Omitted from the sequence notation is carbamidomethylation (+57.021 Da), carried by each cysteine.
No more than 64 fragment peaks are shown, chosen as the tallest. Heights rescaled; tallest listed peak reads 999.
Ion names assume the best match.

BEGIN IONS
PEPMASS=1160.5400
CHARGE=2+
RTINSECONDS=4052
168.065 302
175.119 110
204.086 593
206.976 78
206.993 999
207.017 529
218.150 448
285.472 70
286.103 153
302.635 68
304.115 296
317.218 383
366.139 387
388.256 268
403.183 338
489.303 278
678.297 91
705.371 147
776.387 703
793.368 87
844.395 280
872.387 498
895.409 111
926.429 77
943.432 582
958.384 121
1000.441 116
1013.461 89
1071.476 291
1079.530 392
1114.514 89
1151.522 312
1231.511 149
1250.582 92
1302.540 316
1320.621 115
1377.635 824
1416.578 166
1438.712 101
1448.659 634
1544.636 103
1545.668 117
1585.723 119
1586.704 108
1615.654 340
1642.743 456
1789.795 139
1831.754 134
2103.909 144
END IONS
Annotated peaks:
m/z 218.150: y2
m/z 286.103: b3-H2O
m/z 304.115: b3
m/z 317.218: y3
m/z 388.256: y4
m/z 403.183: b4
m/z 489.303: y5
m/z 678.297: b6
m/z 705.371: y7
m/z 793.368: y16^2+
m/z 872.387: b8
m/z 895.409: y18^2+
m/z 943.432: b9
m/z 958.384: b19-NH3^2+
m/z 1000.441: b10
m/z 1071.476: b11
m/z 1151.522: precursor-H2O^2+
m/z 1231.511: b12
m/z 1302.540: b13
m/z 1320.621: y13
m/z 1377.635: y14
m/z 1416.578: b14
m/z 1448.659: y15
m/z 1544.636: b15
m/z 1585.723: y16
m/z 1615.654: b16
m/z 1642.743: y17
m/z 1789.795: y18
m/z 1831.754: b18
Peptide candidates:
* SSEVQFGHAGACANQASETAVAK - 99%
Elemental formula: C95H150N30O36S
Calculated mass: 2319.0550 Da
Precursor error: +4.5 ppm
Intensity explained: 60%
Bond coverage: 18 of 22
From protein: ATP-citrate synthase (ACLY, P53396)
Location: 753-775
Organism: Homo sapiens
Measured neutral mass: 2319.065 Da

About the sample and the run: The biological source of the sample is Homo sapiens. Sample details: strain: OVISE; material: cultured cells; genotype: ARID1A mutant with tet-inducible wild-type ARID1A; treatment: doxycycline (ARID1A induction); dose: 1 µg/ml; time: 96 h; medium: RPMI 1640 with 10% fetal calf serum. MS2 fragmentation method: HCD.